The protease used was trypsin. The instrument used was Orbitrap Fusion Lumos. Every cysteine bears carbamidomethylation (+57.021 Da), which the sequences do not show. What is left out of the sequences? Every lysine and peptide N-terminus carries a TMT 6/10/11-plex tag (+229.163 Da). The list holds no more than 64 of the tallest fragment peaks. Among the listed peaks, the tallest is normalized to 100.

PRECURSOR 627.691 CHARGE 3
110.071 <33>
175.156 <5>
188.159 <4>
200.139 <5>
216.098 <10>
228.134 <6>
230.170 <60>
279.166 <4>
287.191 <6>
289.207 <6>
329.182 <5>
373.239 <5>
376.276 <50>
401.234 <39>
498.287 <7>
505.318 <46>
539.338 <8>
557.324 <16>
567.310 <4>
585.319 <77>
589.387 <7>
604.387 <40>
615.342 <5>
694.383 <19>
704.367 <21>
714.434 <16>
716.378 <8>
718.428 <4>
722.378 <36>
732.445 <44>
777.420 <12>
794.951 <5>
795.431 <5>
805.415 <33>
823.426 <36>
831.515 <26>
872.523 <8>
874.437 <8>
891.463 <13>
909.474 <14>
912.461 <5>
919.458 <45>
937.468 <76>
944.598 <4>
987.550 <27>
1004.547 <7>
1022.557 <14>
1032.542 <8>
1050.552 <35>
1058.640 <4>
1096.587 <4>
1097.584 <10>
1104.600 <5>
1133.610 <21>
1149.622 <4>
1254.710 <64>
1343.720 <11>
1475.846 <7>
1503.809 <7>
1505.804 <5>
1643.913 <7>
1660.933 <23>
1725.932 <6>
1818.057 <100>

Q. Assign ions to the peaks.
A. immonium H (110.071), NL-28 internal (200.139), TN internal (216.098), NL internal (228.134), whole tag (230.170), b1 (287.191), TNL internal (329.182), a2 (373.239), y1 (376.276), b2 (401.234), b3 (498.287), y2 (505.318), a4 (557.324), b4-18 (567.310), b4 (585.319), y3 (604.387), a5 (694.383), b5-18 (704.367), y4-18 (714.434), b5 (722.378), y4 (732.445), a6 (795.431), b6-18 (805.415), b6 (823.426), y5 (831.515), a7 (909.474), b7-18 (919.458), b7 (937.468), y6 (944.598), a8 (1022.557), b8-18 (1032.542), b8 (1050.552), y7 (1058.640), b9 (1149.622)

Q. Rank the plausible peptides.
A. GNPSHTNLVQVEK
Posterior probability: 99%

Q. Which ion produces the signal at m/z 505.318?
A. The ion at m/z 505.318 is y2, corresponding to the last 2 residues (EK), charge 1+.

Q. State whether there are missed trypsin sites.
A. No missed cleavages.

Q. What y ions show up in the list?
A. y1, y2, y3, y4, y5, y6 and y7.